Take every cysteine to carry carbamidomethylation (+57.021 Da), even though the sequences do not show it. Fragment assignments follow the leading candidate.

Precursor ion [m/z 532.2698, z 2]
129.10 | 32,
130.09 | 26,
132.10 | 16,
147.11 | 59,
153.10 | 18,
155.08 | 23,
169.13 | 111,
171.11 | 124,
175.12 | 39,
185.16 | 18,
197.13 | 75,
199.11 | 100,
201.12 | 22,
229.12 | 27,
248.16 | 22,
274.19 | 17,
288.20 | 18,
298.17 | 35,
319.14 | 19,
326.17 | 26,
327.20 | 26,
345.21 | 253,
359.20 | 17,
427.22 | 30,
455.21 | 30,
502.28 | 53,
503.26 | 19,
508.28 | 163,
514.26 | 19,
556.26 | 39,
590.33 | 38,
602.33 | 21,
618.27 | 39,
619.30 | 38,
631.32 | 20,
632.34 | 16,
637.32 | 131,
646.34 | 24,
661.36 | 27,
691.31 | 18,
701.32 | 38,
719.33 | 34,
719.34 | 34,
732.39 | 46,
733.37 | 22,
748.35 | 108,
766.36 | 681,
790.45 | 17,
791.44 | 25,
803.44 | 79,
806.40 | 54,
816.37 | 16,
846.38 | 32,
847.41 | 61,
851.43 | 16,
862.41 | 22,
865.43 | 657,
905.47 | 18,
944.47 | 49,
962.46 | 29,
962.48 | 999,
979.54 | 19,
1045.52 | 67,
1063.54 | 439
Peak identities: {"147.11": "y1", "248.16": "y2", "345.21": "y3", "508.28": "y4", "637.32": "y5", "766.36": "y6", "865.43": "y7", "962.48": "y8", "199.11": "b2", "298.17": "b3", "427.22": "b4", "556.26": "b5", "719.33": "b6", "816.37": "b7", "129.10": "y1-H2O", "130.09": "y1-NH3", "327.20": "y3-H2O", "748.35": "y6-H2O", "847.41": "y7-H2O", "944.47": "y8-H2O", "701.32": "b6-H2O", "171.11": "a2", "169.13": "int PV-CO", "197.13": "int PV", "201.12": "int VE-CO", "229.12": "int VE", "326.17": "int PVE", "455.21": "int PVEE", "618.27": "int PVEEY"}
Candidate sequences:
* TPVEEYPTK (99%)
Mods: none | Formula: C48H74N10O17 | Theoretical neutral mass: 1062.5233 Da | Error: +1.6 ppm | Matched intensity: 74% | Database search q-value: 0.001 | Source protein: DNA gyrase subunit A (gyrA, A0A0V8RYX9) | Location: 742-750 | Taxon: Schaalia odontolytica | Measured neutral mass: 1062.525 Da

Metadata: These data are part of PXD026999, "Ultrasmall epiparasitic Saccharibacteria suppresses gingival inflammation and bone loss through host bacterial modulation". The material is from Schaalia odontolytica. Sample conditions: material: cell wall; medium: brain heart infusion (BHI) broth; time: 24 h growth; extract: mutanolysin-released cell wall proteins. The protease used was trypsin. MS/MS acquired on Orbitrap Fusion.